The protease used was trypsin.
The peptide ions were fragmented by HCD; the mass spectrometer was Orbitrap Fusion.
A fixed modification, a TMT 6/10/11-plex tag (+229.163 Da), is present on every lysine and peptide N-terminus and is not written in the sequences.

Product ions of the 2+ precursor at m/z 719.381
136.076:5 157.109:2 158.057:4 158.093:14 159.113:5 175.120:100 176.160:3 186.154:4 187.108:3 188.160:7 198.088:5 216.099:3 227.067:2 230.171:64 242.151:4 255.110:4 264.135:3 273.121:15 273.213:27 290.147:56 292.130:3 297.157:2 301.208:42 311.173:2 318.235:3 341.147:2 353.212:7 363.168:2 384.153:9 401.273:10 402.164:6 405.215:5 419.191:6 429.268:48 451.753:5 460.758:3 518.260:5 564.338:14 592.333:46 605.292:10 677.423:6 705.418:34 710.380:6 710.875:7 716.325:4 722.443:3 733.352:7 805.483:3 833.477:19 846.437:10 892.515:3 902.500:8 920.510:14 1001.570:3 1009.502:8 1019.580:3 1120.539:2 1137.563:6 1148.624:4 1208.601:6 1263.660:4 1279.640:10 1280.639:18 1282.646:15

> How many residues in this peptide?
Number of residues: 10.

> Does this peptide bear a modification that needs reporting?
Negative.

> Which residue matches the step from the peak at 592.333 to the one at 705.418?
A gap of 113.085 fits leucine or isoleucine (L/I), residue mass 113.084.

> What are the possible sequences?
* AQYLQSVEDR (0.99)

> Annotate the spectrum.
136.076,immonium Y
157.109,y1-H2O
158.093,y1-NH3
159.113,int. SV-CO
175.120,y1
187.108,int. SV
198.088,int. QS-H2O
216.099,int. QS
230.171,whole tag
242.151,int. LQ
264.135,int. QY-CO
273.121,y2-NH3
273.213,a1
290.147,y2
292.130,int. QY
301.208,b1
401.273,a2
402.164,y3-NH3
405.215,int. QYL
419.191,y3
429.268,b2
518.260,y4
564.338,a3
592.333,b3
605.292,y5
677.423,a4
705.418,b4
710.380,p-H2O++
710.875,p-NH3++
716.325,y6-NH3
733.352,y6
805.483,a5
833.477,b5
846.437,y7
892.515,a6
902.500,b6-H2O
920.510,b6
1001.570,b7-H2O
1009.502,y8
1019.580,b7
1120.539,y9-NH3
1137.563,y9
1148.624,b8
1263.660,b9

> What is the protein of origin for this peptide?
Succinate dehydrogenase [ubiquinone] iron-sulfur subunit, mitochondrial (SdhB, P21914), residues 177 to 186.

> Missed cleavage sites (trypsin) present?
Zero missed sites.

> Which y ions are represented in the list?
y1, y2, y3, y4, y5, y6, y7, y8 and y9.

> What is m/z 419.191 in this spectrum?
m/z 419.191 is labelled y3, which refers to the last 3 residues (EDR), charge 1+.